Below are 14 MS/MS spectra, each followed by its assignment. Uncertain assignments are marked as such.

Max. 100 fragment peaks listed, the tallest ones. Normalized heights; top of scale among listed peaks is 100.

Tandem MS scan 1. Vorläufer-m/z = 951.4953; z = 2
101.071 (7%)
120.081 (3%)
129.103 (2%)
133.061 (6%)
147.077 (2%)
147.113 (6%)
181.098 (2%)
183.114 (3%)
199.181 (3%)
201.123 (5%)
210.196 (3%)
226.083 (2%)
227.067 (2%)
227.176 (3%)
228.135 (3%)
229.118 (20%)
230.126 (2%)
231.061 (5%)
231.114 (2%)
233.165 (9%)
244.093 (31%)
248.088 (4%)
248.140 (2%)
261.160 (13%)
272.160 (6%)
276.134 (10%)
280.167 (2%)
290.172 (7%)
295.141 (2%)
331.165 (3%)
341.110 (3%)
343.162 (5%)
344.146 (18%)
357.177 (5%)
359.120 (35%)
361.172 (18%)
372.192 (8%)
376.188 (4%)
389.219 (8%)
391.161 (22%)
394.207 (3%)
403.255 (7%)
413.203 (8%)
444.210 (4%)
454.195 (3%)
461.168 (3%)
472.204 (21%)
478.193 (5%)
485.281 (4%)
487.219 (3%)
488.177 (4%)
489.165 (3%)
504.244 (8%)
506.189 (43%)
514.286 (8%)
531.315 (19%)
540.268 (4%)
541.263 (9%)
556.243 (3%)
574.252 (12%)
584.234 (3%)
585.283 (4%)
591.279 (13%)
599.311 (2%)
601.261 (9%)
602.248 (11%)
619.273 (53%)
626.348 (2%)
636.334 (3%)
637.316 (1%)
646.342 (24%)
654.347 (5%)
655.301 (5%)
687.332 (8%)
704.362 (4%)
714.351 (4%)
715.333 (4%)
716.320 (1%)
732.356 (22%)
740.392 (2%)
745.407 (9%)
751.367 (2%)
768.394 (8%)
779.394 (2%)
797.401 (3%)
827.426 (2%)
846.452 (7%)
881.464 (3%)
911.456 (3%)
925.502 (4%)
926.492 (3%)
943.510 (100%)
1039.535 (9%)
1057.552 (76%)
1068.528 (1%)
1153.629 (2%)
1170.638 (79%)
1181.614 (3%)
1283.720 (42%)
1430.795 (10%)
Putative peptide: IDDQFIINPTVDQLE(+14.02)K
Chance of being right: 0.90
Assigned peaks:
immonium Q 101.07
immonium F 120.08
y(1)-H2O 129.10
y(1) 147.11
internal-II-CO 199.18
a(2) 201.12
internal-II 227.18
internal-IN 228.14
b(2) 229.12
internal-DD 231.06
internal-FI-CO 233.17
internal-DQ 244.09
internal-QF-CO 248.14
internal-FI 261.16
y(2)-H2O 272.16
internal-QF 276.13
y(2) 290.17
internal-VDQ 343.16
b(3) 344.15
internal-DQL 357.18
internal-DDQ 359.12
internal-QFI 389.22
internal-DQF 391.16
y(3) 403.26
internal-PTVD 413.20
a(4) 444.21
b(4)-H2O 454.20
b(4) 472.20
internal-DQFI 504.24
internal-DDQF 506.19
y(4)-NH3 514.29
y(4) 531.32
internal-PTVDQ 541.26
a(5) 591.28
b(5)-H2O 601.26
b(5)-NH3 602.25
b(5) 619.27
y(5) 646.34
internal-PTVDQL 654.35
a(6) 704.36
b(6)-H2O 714.35
b(6)-NH3 715.33
b(6) 732.36
y(6) 745.41
b(7)-H2O 827.43
y(7) 846.45
y(8)-H2O 925.50
y(8)-NH3 926.49
y(8) 943.51
y(9)-H2O 1039.54
y(9) 1057.55
y(10) 1170.64
y(11) 1283.72
y(12) 1430.80

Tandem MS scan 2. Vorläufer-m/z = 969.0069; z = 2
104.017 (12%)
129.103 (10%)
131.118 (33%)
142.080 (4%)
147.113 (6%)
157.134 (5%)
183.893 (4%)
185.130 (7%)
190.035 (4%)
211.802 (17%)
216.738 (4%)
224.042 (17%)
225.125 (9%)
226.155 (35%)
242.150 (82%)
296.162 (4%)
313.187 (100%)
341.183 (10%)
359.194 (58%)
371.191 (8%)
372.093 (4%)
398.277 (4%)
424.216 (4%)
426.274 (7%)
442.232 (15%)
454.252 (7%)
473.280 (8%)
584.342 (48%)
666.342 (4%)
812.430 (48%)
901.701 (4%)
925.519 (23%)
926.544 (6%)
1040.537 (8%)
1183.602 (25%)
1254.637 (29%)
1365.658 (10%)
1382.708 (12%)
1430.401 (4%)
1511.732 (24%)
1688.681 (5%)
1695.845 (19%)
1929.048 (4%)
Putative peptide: LQALEQAE(+14.02)DLPMPKPDK
Chance of being right: 0.85
Assigned peaks:
y(1)-H2O 129.10
y(1) 147.11
internal-AL-CO 157.13
internal-AL 185.13
b(2)-NH3 225.13
internal-PK 226.16
b(2) 242.15
b(3)-NH3 296.16
b(3) 313.19
y(3)-H2O 341.18
y(3) 359.19
internal-LEQ 371.19
a(4) 398.28
b(4) 426.27
internal-QALE 442.23
y(8)-H2O²⁺ 454.25
y(5) 584.34
b(6)-NH3 666.34
y(7) 812.43
y(8) 925.52
y(9) 1040.54
y(10) 1183.60
y(11) 1254.64
y(12)-NH3 1365.66
y(12) 1382.71
y(13) 1511.73
y(15) 1695.85

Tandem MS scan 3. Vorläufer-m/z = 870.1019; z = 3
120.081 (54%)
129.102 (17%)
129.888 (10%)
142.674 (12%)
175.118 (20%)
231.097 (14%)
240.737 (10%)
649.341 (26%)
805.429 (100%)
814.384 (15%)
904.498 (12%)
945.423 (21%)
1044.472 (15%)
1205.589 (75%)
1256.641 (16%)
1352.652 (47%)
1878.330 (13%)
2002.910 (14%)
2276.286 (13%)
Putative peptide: TELKNDEN(+0.98)VLVFGEDVGVNGGVFR
Chance of being right: 0.50
Alternative assignments: TELKN(+0.98)DENVLVFGEDVGVNGGVFR, probability 0.35
Assigned peaks (first sequence):
immonium F 120.08
y(1) 175.12
b(2) 231.10
y(6) 649.34
y(8) 805.43
y(9) 904.50
b(8) 945.42
b(9) 1044.47
y(12) 1205.59
b(11) 1256.64
y(13) 1352.65

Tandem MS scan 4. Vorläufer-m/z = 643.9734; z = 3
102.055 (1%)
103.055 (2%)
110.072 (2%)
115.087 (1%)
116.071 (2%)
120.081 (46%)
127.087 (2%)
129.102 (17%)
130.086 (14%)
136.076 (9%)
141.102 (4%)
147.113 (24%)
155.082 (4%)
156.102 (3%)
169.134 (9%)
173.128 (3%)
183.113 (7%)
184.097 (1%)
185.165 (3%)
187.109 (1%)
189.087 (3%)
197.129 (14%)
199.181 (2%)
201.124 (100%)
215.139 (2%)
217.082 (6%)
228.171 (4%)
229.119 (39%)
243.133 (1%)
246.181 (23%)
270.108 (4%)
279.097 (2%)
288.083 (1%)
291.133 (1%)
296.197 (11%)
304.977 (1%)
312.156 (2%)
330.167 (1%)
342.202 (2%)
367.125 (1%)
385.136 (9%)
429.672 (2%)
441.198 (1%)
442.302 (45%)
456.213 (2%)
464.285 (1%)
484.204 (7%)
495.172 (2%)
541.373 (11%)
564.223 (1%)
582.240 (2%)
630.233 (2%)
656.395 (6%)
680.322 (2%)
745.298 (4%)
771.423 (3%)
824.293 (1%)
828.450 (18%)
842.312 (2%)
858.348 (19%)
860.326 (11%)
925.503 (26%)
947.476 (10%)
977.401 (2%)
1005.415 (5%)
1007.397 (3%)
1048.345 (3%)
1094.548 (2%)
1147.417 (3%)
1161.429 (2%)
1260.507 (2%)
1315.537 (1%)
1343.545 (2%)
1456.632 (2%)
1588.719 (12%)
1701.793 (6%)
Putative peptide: DLLSEYDFPGDDVPVVK and a sodium ion in place of a proton (+21.982 Da), position not fixed by the fragments
Chance of being right: 0.90
Assigned peaks:
immonium F 120.08
internal-PG-CO 127.09
y(1)-H2O 129.10
y(1)-NH3 130.09
immonium Y 136.08
y(1) 147.11
internal-PG 155.08
internal-VP-CO 169.13
y(3)²⁺ 173.13
internal-VP 197.13
a(2) 201.12
y(2)-H2O 228.17
b(2) 229.12
y(2) 246.18
internal-PGD 270.11
internal-YD 279.10
internal-GDD 288.08
internal-VPV 296.20
internal-DVP 312.16
b(3) 342.20
internal-PGDD 385.14
y(4) 442.30
internal-PGDDV 484.20
y(5) 541.37
y(6) 656.40
y(7) 771.42
y(8) 828.45
b(7) 858.35
y(9) 925.50
b(8) 1005.42
y(14) 1588.72
y(15) 1701.79

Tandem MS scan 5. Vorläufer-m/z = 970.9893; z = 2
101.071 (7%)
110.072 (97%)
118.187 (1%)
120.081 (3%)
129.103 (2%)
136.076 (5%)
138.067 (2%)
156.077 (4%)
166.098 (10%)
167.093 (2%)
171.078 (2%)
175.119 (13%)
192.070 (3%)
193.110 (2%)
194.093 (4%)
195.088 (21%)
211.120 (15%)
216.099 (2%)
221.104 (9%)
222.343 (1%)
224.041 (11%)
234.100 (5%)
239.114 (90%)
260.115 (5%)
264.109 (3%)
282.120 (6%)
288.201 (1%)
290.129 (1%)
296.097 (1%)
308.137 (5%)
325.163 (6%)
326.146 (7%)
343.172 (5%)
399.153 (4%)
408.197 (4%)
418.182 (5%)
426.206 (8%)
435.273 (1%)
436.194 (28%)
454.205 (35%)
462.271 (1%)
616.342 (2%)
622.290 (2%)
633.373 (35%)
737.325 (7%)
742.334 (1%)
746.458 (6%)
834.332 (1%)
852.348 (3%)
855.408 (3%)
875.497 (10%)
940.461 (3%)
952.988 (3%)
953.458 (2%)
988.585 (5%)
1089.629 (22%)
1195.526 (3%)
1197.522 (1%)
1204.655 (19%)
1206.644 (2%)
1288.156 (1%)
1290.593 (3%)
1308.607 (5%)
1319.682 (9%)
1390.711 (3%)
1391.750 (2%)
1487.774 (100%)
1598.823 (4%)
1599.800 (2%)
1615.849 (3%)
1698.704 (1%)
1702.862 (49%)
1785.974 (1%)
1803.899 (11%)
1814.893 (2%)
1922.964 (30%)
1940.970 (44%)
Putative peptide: no peptide assigned

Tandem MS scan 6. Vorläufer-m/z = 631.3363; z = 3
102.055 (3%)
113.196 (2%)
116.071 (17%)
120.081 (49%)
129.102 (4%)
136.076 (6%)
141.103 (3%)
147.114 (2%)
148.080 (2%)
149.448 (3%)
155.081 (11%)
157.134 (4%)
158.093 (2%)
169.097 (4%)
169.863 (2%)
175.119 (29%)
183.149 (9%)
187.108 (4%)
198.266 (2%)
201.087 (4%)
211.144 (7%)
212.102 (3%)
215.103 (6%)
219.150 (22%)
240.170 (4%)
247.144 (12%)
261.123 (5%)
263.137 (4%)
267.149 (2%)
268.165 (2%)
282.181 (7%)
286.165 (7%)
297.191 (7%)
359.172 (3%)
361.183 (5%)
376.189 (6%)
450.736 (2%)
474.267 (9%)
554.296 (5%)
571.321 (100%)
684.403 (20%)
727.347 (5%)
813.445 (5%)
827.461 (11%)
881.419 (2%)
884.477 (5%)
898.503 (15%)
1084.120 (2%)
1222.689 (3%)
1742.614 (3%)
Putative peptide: FVEFFGPGIAE(+14.02)LPLADR
Chance of being right: 0.90
Assigned peaks:
immonium E 102.06
immonium F 120.08
internal-GP 155.08
y(1)-NH3 158.09
y(1) 175.12
internal-LP-CO 183.15
internal-AE(+14.02)-CO 187.11
internal-LP 211.14
internal-GPG 212.10
internal-AE(+14.02) 215.10
a(2) 219.15
b(2) 247.14
internal-PGI 268.17
internal-PLA 282.18
y(5)²⁺ 286.17
internal-FGPG 359.17
y(3) 361.18
b(3) 376.19
y(4) 474.27
y(5)-NH3 554.30
y(5) 571.32
y(6) 684.40
b(6) 727.35
y(7) 827.46
b(8) 881.42
y(8) 898.50
y(12) 1222.69

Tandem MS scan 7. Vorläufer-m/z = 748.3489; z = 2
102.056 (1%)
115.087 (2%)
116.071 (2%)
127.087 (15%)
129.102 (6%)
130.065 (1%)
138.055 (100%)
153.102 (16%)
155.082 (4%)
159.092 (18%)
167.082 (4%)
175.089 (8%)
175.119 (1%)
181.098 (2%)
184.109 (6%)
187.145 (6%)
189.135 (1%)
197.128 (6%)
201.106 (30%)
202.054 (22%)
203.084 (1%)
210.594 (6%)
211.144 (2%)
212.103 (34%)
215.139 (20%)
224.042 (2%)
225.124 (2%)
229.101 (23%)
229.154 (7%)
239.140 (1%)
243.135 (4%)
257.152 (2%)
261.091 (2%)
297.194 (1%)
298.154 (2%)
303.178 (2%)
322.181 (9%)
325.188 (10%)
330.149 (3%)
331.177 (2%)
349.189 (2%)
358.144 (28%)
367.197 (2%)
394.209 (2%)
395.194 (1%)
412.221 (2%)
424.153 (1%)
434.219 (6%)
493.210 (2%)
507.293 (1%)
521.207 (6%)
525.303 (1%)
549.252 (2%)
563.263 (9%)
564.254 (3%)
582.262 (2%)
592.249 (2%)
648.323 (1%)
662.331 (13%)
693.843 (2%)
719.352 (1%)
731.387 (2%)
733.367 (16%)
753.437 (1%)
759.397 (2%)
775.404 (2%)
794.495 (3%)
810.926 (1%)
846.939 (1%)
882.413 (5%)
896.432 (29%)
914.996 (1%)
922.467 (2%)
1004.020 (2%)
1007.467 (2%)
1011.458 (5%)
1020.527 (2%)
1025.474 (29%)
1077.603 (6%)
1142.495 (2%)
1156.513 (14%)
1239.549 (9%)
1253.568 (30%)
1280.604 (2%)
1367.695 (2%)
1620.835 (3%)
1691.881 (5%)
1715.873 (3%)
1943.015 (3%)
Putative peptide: ELPMEYAVEMNR(+14.02)
Chance of being right: 0.85
Assigned peaks:
a(1) 102.06
y(1) 189.14
a(2) 215.14
b(2)-H2O 225.12
b(2) 243.14
y(2) 303.18
internal-PME 358.14
internal-MEY 424.15
y(3) 434.22
internal-PMEY 521.21
y(4) 563.26
b(5)-H2O 582.26
internal-PMEYA 592.25
y(5) 662.33
y(6) 733.37
y(7) 896.43
y(8)-H2O 1007.47
y(8) 1025.47
y(9) 1156.51
y(10) 1253.57

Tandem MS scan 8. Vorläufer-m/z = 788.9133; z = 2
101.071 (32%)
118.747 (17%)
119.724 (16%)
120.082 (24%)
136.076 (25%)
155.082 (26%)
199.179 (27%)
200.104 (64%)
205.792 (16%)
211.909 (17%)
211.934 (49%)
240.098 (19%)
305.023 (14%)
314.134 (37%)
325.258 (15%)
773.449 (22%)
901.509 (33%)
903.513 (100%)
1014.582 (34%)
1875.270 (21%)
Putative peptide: no peptide assigned

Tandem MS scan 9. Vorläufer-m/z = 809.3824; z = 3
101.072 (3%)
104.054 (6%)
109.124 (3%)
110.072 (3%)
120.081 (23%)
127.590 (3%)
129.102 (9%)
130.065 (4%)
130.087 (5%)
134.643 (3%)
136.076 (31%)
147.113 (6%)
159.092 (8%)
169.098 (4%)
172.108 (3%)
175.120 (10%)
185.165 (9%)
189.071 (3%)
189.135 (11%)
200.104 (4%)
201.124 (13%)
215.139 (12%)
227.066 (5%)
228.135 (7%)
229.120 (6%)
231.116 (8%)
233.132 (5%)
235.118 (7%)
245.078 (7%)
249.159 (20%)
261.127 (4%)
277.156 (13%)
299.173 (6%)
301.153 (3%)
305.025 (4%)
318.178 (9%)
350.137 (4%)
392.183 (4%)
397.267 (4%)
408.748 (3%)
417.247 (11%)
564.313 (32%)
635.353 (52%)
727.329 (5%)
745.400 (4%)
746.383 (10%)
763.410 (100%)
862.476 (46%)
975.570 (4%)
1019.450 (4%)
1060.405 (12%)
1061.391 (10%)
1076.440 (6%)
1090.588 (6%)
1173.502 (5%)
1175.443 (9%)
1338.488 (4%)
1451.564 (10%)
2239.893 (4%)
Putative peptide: IYDPHTYEGMEDLVQAFVE(+14.02)R
Chance of being right: 0.70
Alternative assignments: IYDPHTYEGMEDLVQAFVER(+14.02), probability 0.20
Assigned peaks (first sequence):
immonium Q 101.07
immonium M 104.05
immonium H 110.07
immonium F 120.08
immonium Y 136.08
internal-QA-CO 172.11
y(1) 175.12
internal-GM 189.07
internal-QA 200.10
internal-DL-CO 201.12
internal-ED-H2O 227.07
internal-VQ 228.14
internal-DL 229.12
internal-PH 235.12
internal-ED 245.08
a(2) 249.16
b(2) 277.16
internal-VQA 299.17
y(2)-NH3 301.15
y(2) 318.18
internal-YEG 350.14
b(3) 392.18
y(3) 417.25
y(4) 564.31
y(5) 635.35
y(6)-H2O 745.40
y(6)-NH3 746.38
y(6) 763.41
y(7) 862.48
y(8) 975.57
b(8) 1019.45
y(9) 1090.59
b(12) 1451.56

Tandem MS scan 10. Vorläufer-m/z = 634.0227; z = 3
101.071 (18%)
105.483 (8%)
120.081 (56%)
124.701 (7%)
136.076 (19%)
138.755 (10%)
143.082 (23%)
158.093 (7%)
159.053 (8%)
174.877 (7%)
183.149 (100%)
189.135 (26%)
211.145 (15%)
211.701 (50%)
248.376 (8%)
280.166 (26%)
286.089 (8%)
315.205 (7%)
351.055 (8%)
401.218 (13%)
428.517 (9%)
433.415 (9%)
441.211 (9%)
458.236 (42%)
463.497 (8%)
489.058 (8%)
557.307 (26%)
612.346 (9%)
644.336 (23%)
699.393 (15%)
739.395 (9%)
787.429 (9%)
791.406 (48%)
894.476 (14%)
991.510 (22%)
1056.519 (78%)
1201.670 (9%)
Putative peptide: VSQLTGIPLSIFSVGPDR(+14.02)
Chance of being right: 0.30
Alternative assignments: VSQLTGIPLSIFSVGPD(+14.02)R, probability 0.10
Assigned peaks (first sequence):
immonium Q 101.07
immonium F 120.08
y(1) 189.14
y(3) 401.22
y(4)-NH3 441.21
y(4) 458.24
y(5) 557.31
y(6) 644.34
y(7) 791.41
y(9) 991.51
y(11) 1201.67

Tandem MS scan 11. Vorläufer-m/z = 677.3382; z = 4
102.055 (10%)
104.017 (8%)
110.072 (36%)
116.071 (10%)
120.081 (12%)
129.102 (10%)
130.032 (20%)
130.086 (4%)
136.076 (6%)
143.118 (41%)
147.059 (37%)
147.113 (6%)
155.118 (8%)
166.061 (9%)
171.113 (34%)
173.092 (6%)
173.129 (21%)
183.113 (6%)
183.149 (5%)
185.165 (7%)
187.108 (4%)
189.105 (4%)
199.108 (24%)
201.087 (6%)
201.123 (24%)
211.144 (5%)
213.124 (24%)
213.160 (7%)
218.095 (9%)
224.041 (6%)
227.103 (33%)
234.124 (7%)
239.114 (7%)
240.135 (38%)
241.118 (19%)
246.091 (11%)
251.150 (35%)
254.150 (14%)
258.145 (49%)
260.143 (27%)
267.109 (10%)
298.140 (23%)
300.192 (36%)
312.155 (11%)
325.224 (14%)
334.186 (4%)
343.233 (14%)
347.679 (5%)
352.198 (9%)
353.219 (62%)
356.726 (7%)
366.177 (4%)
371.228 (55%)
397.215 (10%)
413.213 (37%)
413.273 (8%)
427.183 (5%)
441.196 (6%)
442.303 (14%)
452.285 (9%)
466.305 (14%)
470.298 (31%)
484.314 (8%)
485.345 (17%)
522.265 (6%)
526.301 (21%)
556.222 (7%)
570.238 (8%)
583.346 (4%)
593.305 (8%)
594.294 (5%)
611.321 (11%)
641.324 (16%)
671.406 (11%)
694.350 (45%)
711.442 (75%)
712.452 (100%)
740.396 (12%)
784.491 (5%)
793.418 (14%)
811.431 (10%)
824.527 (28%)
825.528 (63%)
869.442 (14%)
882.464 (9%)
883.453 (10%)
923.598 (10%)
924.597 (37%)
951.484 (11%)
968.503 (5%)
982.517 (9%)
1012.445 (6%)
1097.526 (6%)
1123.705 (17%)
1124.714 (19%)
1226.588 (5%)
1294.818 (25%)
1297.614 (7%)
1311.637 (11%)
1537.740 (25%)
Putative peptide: IHTSTATVAC[+71.0371]LPE[+14.0157]AEEVEVDIHEK
Chance of being right: 0.20
Alternative assignments: IHTSTATVAC[+71.0371]LPEAE[+14.0157]EVEVDIHEK, probability 0.05; IHTSTATVAC[+71.0371]LPEAEE[+14.0157]VEVDIHEK, probability 0.05
Assigned peaks (first sequence):
immonium E 102.06
immonium H 110.07
y(1)-H2O 129.10
y(1)-NH3 130.09
y(1) 147.11
b(2) 251.15
y(2)-H2O 258.15
y(5)-H2O²⁺ 312.16
b(3)-H2O 334.19
b(7)-H2O²⁺ 347.68
b(3) 352.20
internal-DIH 366.18
b(8)-H2O²⁺ 397.22
y(3) 413.21
internal-PE[+14.0157]AE 441.20
b(5)-H2O 522.27
y(4) 526.30
internal-PE[+14.0157]AEE 570.24
b(6)-H2O 593.31
b(6) 611.32
y(5) 641.32
b(7)-H2O 694.35
y(6) 740.40
b(8)-H2O 793.42
b(8) 811.43
y(7) 869.44
b(9) 882.46
y(8)-NH3 951.48
y(8) 968.50
y(10) 1226.59
y(11) 1297.61
y(13) 1537.74

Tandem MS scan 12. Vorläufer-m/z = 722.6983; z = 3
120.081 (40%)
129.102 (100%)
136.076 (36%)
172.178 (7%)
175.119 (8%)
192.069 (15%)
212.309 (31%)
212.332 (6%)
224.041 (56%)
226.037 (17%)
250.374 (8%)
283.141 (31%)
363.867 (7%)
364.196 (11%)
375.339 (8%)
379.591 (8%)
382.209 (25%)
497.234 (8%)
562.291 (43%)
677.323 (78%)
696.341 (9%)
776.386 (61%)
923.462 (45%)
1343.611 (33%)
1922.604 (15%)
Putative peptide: GN(-17.03)KVDVVKGEAYFVDSNSVR
Chance of being right: 0.35
Assigned peaks:
immonium F 120.08
immonium Y 136.08
y(1) 175.12
b(3) 283.14
b(4)-H2O 364.20
b(4) 382.21
b(5) 497.23
y(5) 562.29
y(6) 677.32
y(7) 776.39
y(8) 923.46
y(12) 1343.61

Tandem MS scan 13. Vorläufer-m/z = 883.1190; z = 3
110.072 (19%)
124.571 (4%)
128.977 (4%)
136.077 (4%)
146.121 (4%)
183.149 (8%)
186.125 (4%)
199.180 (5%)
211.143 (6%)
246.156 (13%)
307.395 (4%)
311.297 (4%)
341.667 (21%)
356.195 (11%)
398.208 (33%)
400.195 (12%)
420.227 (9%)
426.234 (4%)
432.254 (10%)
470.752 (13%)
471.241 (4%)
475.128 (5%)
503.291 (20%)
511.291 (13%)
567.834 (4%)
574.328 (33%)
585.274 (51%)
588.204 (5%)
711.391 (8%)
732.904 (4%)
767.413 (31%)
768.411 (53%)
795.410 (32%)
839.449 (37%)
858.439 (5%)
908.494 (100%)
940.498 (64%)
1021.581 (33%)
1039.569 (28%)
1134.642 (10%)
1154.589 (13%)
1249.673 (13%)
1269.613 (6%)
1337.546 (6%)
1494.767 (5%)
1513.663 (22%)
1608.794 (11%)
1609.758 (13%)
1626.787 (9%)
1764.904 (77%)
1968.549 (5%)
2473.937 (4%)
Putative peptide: ARGDANPILLIDEDDVTAGHAASVGR(+14.02)
Chance of being right: 0.85
Assigned peaks:
immonium H 110.07
internal-PI-CO 183.15
internal-PI 211.14
y(2) 246.16
b(7)²⁺ 341.67
y(7)²⁺ 356.20
b(8)²⁺ 398.21
b(4) 400.20
y(9)²⁺ 420.23
y(4) 432.25
y(10)²⁺ 470.75
internal-LIDE 471.24
internal-DEDD 475.13
y(5) 503.29
b(10)²⁺ 511.29
b(11)²⁺ 567.83
y(6) 574.33
b(6) 585.27
y(7) 711.39
a(8) 767.41
y(8) 768.41
b(8) 795.41
y(9) 839.45
b(9) 908.49
y(10) 940.50
b(10) 1021.58
y(11) 1039.57
b(11) 1134.64
y(12) 1154.59
b(12) 1249.67
y(13) 1269.61
y(15) 1513.66
b(15) 1608.79
y(16)-NH3 1609.76
y(16) 1626.79

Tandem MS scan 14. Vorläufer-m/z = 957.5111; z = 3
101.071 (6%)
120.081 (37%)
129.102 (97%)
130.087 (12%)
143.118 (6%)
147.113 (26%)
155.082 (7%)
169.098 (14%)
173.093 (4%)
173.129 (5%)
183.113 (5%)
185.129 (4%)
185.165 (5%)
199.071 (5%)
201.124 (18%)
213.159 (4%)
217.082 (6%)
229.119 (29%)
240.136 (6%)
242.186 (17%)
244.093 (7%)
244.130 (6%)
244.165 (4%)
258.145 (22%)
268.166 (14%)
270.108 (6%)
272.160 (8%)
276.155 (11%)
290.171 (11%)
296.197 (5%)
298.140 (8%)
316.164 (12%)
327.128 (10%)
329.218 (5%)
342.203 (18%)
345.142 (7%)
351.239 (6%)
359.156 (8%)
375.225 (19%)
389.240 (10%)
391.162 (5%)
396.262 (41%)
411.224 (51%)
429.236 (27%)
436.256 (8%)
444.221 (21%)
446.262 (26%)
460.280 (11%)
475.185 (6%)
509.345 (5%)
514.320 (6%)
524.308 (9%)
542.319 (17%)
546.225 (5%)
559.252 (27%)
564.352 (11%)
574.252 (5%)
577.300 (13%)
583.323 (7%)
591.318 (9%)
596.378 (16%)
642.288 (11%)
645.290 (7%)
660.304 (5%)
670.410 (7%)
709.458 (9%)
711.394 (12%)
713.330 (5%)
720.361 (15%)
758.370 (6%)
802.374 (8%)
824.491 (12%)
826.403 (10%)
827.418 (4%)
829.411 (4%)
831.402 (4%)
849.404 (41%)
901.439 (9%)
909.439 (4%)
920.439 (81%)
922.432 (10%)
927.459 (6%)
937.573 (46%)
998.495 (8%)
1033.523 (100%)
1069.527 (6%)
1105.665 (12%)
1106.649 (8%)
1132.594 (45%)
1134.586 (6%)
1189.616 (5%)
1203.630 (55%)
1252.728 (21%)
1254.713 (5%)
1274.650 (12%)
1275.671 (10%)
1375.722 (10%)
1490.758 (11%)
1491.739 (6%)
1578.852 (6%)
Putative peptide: IDLSLKPGLPAFQDTAAVLAEE(+14.02)MAVEK
Chance of being right: 0.85
Assigned peaks:
immonium Q 101.07
immonium F 120.08
y(1)-H2O 129.10
y(1)-NH3 130.09
y(1) 147.11
internal-PG 155.08
internal-PA 169.10
internal-TA 173.09
internal-LA 185.13
internal-VL-CO 185.17
internal-DT-H2O 199.07
a(2) 201.12
internal-VL 213.16
internal-DT 217.08
b(2) 229.12
internal-LK 242.19
internal-QD 244.09
internal-TAA 244.13
y(2)-H2O 258.15
internal-PGL 268.17
y(2) 276.16
internal-PAF 316.16
internal-QDT-H2O 327.13
internal-SLK 329.22
b(3) 342.20
internal-QDT 345.14
internal-DTAA 359.16
y(3) 375.23
internal-FQD 391.16
internal-LKPG 396.26
b(4)-H2O 411.22
b(4) 429.24
internal-PGLPA 436.26
internal-PAFQ 444.22
y(4) 446.26
b(9)-H2O²⁺ 460.28
internal-AEE(+14.02)M 475.19
a(5) 514.32
b(5)-H2O 524.31
b(5) 542.32
internal-PAFQD 559.25
y(5) 577.30
internal-PGLPAF 583.32
internal-PAFQDT 660.30
b(6) 670.41
y(6) 720.36
b(8) 824.49
y(7) 849.40
y(8) 920.44
b(9) 937.57
y(9) 1033.52
b(11) 1105.67
y(10) 1132.59
y(11) 1203.63
b(12) 1252.73
y(13) 1375.72
b(15)-H2O 1578.85

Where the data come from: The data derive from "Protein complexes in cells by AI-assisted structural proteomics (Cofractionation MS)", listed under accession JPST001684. The sample was obtained from Bacillus subtilis subsp. subtilis str. 168. Digestion enzyme: trypsin. The spectra were recorded on Q Exactive.